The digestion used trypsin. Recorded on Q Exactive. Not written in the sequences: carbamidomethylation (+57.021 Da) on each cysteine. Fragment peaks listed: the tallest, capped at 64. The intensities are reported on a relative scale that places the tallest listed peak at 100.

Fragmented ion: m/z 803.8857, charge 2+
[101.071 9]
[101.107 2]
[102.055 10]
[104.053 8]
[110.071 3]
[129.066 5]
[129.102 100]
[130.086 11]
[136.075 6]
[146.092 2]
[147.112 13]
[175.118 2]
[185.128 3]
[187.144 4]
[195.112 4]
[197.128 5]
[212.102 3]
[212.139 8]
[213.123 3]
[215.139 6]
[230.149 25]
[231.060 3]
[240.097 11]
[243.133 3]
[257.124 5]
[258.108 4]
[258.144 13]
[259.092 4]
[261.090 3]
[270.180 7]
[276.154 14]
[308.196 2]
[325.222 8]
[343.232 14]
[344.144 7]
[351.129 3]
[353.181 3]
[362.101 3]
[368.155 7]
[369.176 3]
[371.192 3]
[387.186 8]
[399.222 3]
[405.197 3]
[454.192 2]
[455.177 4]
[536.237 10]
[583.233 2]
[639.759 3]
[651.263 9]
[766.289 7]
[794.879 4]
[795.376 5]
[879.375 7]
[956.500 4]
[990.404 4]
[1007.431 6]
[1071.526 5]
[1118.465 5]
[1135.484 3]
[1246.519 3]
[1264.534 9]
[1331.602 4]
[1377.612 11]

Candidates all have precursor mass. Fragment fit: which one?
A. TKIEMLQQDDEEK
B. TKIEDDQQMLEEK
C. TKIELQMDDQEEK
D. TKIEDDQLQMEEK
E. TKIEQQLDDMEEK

Option E. b and y ions matched in the spectrum: 9 for A, 9 for B, 9 for C, 11 for D and 16 for E.

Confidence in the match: 0.99
Interpreted peaks:
101.071	imm. Q
101.107	imm. K
102.055	imm. E
104.053	imm. M
129.102	y1-H2O
130.086	y1-NH3
147.112	y1
212.139	b2-H2O
213.123	b2-NH3
215.139	IE-CO internal
230.149	b2
231.060	DD internal
240.097	EQ-H2O internal
243.133	IE internal
257.124	QQ internal
258.108	EQ internal
258.144	y2-H2O
259.092	EE internal
261.090	ME internal
276.154	y2
325.222	b3-H2O
343.232	b3
344.144	LDD internal
353.181	IEQ-H2O internal
362.101	DDM internal
371.192	IEQ internal
387.186	y3-H2O
405.197	y3
536.237	y4
651.263	y5
766.289	y6
794.879	parent-H2O²⁺
795.376	parent-NH3²⁺
879.375	y7
956.500	b8
990.404	y8-NH3
1007.431	y8
1071.526	b9
1118.465	y9-NH3
1135.484	y9
1246.519	y10-H2O
1264.534	y10
1331.602	b11
1377.612	y11